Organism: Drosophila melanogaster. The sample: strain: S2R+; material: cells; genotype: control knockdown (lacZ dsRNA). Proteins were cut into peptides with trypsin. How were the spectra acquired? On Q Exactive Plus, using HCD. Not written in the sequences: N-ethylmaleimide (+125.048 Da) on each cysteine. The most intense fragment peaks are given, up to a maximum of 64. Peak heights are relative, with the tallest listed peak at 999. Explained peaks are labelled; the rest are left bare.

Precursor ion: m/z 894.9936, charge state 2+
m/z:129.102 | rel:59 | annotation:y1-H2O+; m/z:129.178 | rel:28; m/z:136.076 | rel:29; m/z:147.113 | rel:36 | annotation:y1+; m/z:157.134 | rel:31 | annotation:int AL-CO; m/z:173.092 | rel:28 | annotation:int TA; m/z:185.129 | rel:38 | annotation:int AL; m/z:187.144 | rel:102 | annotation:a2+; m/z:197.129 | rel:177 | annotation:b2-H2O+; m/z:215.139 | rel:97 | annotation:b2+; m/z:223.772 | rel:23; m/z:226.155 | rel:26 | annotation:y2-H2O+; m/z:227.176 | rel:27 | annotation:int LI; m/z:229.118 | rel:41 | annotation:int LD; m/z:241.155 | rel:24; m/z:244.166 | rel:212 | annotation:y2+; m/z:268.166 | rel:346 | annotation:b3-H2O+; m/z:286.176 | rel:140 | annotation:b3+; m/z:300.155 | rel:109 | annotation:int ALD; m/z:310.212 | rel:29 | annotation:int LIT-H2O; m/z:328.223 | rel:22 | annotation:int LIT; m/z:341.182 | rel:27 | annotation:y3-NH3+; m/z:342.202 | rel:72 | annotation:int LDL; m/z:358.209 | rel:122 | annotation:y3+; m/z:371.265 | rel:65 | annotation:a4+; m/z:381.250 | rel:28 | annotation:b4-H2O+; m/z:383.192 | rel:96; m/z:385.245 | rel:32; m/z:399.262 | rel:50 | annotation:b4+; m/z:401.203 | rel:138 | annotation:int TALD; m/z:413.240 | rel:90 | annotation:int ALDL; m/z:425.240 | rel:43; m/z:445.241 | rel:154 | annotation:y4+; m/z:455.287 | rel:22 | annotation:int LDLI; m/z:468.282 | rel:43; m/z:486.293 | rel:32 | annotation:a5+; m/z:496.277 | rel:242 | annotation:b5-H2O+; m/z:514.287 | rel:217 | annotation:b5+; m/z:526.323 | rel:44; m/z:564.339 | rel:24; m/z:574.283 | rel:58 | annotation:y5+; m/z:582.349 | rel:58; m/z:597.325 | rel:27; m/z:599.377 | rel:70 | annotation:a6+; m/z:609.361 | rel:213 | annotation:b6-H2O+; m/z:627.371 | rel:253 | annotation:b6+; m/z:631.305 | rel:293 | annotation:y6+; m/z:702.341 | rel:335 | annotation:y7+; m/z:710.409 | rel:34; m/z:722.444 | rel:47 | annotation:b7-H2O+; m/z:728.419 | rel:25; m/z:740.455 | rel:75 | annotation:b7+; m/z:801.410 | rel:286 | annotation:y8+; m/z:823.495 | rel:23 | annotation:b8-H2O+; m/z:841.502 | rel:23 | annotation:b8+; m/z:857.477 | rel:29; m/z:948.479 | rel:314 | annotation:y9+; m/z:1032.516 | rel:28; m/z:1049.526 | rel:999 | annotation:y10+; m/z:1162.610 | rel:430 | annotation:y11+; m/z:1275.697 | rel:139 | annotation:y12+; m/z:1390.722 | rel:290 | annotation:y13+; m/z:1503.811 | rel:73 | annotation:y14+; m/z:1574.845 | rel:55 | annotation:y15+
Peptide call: LTALDLITFVAGESNPK
Estimated probability: 0.99
Molecular formula: C81H133N19O26; Theoretical neutral mass: 1787.9669 Da; Error: +3.2 ppm; Share of listed intensity explained: 92%; Protein match: Obelus (obe, Q9VF56); Residues: 1581-1597; Organism: Drosophila melanogaster; Residues whose order the peaks leave open: L1-T2